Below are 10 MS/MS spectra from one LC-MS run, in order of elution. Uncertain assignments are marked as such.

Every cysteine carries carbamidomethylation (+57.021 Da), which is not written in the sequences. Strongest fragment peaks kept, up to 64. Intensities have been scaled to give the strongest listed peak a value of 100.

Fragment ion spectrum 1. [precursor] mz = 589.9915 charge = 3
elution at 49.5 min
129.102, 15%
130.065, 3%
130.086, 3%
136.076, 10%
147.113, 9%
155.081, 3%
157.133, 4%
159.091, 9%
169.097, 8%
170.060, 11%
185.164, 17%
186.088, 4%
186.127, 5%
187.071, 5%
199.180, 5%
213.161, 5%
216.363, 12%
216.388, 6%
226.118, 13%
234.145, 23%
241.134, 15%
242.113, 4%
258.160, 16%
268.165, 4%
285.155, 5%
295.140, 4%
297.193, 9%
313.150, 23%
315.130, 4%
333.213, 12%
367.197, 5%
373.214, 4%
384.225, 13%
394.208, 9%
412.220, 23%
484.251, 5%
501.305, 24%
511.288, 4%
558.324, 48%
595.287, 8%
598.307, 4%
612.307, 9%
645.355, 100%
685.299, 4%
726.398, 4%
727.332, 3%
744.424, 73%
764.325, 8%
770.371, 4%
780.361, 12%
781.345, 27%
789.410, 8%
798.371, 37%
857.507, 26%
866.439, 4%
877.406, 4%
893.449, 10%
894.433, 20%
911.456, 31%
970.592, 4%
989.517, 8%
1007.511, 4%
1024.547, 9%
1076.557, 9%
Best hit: LANGQQGEIIVSGPAVSK
Probability: 99%
PTMs: none
Precursor error: +0.0 ppm
Intensity explained: 73%
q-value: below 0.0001
Ions assigned: 129.102 y1-18, 130.086 y1-17, 147.113 y1, 155.081 internal GP, 157.133 a2, 169.097 internal PA, 185.164 internal IV-28, 186.088 internal AN, 187.071 internal GE, 213.161 internal IV, 226.118 internal GPA, 234.145 y2, 242.113 internal SGP, 268.165 internal PAV, 313.150 internal SGPA, 315.130 internal QGE, 333.213 y3, 484.251 b5, 501.305 y5, 558.324 y6, 595.287 b6-17, 612.307 b6, 645.355 y7, 726.398 y15-18(2+), 744.424 y8, 780.361 b8-18, 781.345 b8-17, 798.371 b8, 857.507 y9, 893.449 b9-18, 894.433 b9-17, 911.456 b9, 970.592 y10, 1007.511 b10-17, 1024.547 b10

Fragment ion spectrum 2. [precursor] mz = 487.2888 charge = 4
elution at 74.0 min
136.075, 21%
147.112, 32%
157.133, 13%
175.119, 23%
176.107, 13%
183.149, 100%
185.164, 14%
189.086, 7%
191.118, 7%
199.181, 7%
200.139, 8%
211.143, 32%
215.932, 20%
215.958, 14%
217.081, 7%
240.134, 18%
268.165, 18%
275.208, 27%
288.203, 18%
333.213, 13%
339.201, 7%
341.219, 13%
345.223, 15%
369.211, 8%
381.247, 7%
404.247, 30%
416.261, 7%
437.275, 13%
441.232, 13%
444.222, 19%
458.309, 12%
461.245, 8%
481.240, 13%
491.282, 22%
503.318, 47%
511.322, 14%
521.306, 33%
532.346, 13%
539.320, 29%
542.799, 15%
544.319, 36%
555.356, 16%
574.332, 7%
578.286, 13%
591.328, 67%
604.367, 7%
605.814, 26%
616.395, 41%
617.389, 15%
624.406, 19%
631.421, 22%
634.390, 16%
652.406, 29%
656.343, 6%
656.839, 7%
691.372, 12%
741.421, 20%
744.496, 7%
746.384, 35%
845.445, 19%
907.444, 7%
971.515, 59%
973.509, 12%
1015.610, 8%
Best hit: TGPLIGIIPITEHLSEKK
Probability: 99%
PTMs: none
Precursor error: +0.7 ppm
Intensity explained: 40%
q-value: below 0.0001
Ions assigned: 147.112 y1, 268.165 internal GPL, 275.208 y2, 341.219 a4, 369.211 b4, 381.247 internal GPLI, 404.247 y3, 441.232 internal PITE, 481.240 internal ITEH, 491.282 y4, 511.322 a6, 521.306 b6-18, 539.320 b6, 542.799 y9(2+), 591.328 y10(2+), 604.367 y5, 624.406 a7, 634.390 b7-18, 652.406 b7, 691.372 internal PITEHL, 741.421 y6, 971.515 y8
Another precursor seems to contribute: KFANIGDVIVASVK (3+), giving 333.213 y3, 503.318 y5, 574.332 b5, 746.384 b7, 845.445 b8

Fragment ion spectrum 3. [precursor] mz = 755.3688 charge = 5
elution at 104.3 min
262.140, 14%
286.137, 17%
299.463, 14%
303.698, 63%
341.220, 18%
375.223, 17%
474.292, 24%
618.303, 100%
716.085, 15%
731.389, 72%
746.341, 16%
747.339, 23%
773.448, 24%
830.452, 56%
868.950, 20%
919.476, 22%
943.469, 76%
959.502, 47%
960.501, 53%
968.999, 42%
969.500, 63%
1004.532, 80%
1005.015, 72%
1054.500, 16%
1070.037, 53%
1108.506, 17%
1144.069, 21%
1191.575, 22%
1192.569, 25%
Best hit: AIIGDGGAMGGKDSQEFMAVTPDRTDLEHWLVLDK
Probability: 90%
PTMs: none
Precursor error: -4.2 ppm
Intensity explained: 39%
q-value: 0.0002
Ions assigned: 262.140 y2, 286.137 internal IGD, 375.223 y3, 474.292 y4, 773.448 y6, 868.950 y14(2+), 919.476 y15(2+), 960.501 y16-17(2+), 968.999 y16(2+), 969.500 y16(2+) 13C, 1004.532 y17(2+), 1070.037 y18(2+)

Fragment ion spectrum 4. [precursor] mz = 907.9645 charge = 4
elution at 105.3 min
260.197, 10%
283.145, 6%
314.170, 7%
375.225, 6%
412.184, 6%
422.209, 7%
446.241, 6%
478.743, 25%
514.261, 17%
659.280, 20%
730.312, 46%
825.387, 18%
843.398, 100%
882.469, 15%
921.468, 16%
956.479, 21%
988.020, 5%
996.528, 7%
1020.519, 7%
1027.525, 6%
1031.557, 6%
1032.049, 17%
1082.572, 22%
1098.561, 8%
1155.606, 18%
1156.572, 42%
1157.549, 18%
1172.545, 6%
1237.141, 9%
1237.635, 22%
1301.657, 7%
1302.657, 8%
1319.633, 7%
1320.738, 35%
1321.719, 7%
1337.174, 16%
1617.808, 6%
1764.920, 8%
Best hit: HTAAYDALIAEYFTAQVGEEKPEKLTLTYDLK
Probability: 90%
PTMs: none
Precursor error: -1.6 ppm
Intensity explained: 76%
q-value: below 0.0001
Ions assigned: 260.197 y2, 314.170 internal IAE, 375.225 y3, 412.184 internal YFT, 422.209 b8(2+), 478.743 b9(2+), 514.261 b10(2+), 659.280 b6, 730.312 b7, 825.387 b8-18, 843.398 b8, 882.469 y15(2+), 956.479 b9, 1027.525 b10, 1031.557 y18(2+), 1155.606 y20(2+), 1156.572 b11, 1237.141 y21(2+), 1237.635 y21(2+) 13C, 1301.657 y22(2+), 1319.633 b12, 1320.738 y11, 1337.174 y23(2+)

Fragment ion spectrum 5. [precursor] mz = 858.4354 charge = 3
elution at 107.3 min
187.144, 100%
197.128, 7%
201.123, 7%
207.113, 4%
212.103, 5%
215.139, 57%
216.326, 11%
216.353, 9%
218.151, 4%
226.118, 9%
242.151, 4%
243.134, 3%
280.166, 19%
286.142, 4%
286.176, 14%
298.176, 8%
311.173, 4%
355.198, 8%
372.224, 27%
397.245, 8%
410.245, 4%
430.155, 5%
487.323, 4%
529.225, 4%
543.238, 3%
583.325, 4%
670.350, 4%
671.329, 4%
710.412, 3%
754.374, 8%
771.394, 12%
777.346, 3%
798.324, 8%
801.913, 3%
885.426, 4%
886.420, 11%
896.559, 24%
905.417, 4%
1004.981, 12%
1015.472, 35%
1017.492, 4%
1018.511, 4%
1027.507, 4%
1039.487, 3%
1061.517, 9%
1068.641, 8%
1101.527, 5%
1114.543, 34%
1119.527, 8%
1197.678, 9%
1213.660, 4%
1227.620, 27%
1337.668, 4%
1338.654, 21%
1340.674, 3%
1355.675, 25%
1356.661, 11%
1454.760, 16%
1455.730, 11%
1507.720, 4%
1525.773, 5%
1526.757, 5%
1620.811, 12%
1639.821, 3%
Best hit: TLASFGLDENAVQLVEDTSHEVAK
Probability: 90%
PTMs: none
Precursor error: +7.3 ppm
Intensity explained: 62%
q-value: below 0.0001
Ions assigned: 187.144 a2, 197.128 b2-18, 201.123 y2-17, 215.139 b2, 218.151 y2, 242.151 internal QL, 286.142 internal GLD, 286.176 b3, 355.198 b4-18, 430.155 internal DENA, 583.325 y5, 670.350 y6, 754.374 y7-17, 771.394 y7, 886.420 y8, 1015.472 y9, 1018.511 y19-18(2+), 1027.507 y19(2+), 1101.527 b11-18, 1114.543 y10, 1119.527 b11, 1227.620 y11, 1337.668 y12-18, 1338.654 y12-17, 1355.675 y12, 1454.760 y13, 1525.773 y14, 1639.821 y15

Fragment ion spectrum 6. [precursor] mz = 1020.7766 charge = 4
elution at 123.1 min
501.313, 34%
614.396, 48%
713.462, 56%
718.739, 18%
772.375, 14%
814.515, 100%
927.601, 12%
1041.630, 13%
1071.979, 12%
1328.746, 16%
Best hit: VSSDVGNIAIQNSSLSDIDVVDHTGDISAENLTVLNLVR
Probability: 55%
Ions assigned: 501.313 y4, 614.396 y5, 713.462 y6, 772.375 b8, 814.515 y7, 927.601 y8, 1041.630 y9, 1328.746 y12

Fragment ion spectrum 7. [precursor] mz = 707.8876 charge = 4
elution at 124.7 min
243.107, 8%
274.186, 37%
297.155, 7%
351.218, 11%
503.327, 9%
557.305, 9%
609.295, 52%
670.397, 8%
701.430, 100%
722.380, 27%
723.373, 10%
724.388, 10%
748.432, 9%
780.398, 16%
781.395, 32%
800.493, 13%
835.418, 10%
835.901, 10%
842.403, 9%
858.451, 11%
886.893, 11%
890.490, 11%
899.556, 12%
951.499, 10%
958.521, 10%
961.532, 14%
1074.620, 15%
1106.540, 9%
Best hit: AYHDLEDALKDIDAVLFVVPTKVTR
Probability: 60%
Ions assigned: 351.218 y6(2+), 503.327 y4, 701.430 y6, 800.493 y7, 835.418 b15(2+), 899.556 y8

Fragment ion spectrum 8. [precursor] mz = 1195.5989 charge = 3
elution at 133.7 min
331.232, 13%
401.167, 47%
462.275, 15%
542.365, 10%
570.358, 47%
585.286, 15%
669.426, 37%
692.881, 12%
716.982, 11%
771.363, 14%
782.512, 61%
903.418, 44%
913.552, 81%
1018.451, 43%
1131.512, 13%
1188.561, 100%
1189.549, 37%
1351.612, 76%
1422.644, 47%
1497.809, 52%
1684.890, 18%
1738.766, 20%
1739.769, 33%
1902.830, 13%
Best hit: KTNLIVIMPSTDLAWYTNTAYGLDYYDMIAK
Probability: 90%
PTMs: none
Precursor error: +3.6 ppm
Intensity explained: 88%
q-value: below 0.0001
Ions assigned: 331.232 y3, 401.167 internal PSTD, 462.275 y4, 542.365 a5, 570.358 b5, 585.286 internal PSTDLA, 669.426 b6, 782.512 b7, 903.418 y7, 913.552 b8, 1018.451 y8, 1131.512 y9, 1188.561 y10, 1351.612 y11, 1422.644 y12, 1497.809 b14, 1738.766 y15, 1739.769 y15 13C

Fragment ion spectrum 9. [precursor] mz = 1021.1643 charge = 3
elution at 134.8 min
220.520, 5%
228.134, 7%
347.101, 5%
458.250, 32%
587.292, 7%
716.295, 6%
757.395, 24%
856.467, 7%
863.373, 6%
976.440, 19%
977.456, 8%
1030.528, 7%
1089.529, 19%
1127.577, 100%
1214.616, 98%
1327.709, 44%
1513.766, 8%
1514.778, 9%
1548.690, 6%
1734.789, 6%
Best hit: IPKEDMDFILDCAWLSPSSVGLEPWR
Probability: 90%
PTMs: only the fixed ones
Precursor error: -0.5 ppm
Intensity explained: 94%
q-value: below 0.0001
Ions assigned: 347.101 internal DCA, 458.250 y3, 587.292 y4, 716.295 internal PKEDMD, 757.395 y6, 856.467 y7, 976.440 b8, 1030.528 y9, 1089.529 b9, 1127.577 y10, 1214.616 y11, 1327.709 y12, 1513.766 y13, 1514.778 y13 13C, 1548.690 b13, 1734.789 b14

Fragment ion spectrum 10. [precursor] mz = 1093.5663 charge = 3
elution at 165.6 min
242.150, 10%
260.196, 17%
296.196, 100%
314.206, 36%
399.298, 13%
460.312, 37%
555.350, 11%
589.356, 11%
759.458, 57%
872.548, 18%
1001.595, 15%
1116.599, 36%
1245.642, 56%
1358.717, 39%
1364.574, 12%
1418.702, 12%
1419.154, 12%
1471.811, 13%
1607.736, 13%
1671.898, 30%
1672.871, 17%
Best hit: VTLLQNTDEDIHEVAEILEDEIGLETVLK
Probability: 90%
PTMs: none
Precursor error: -1.4 ppm
Intensity explained: 86%
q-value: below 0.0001
Ions assigned: 242.150 internal LQ, 260.196 y2, 296.196 b3-18, 314.206 b3, 460.312 y4, 555.350 b5, 589.356 y5, 759.458 y7, 872.548 y8, 1001.595 y9, 1116.599 y10, 1245.642 y11, 1358.717 y12, 1471.811 y13, 1671.898 y15

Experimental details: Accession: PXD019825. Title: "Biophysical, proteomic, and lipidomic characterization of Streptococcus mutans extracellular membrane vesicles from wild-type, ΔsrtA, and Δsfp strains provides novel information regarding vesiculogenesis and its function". The sample material stems from Streptococcus mutans serotype C. Conditions of this sample: material: cytoplasmic membrane; medium: Terleckyj defined medium; genotype: srtA deletion. enzyme=trypsin. Data were collected on Q Exactive HF.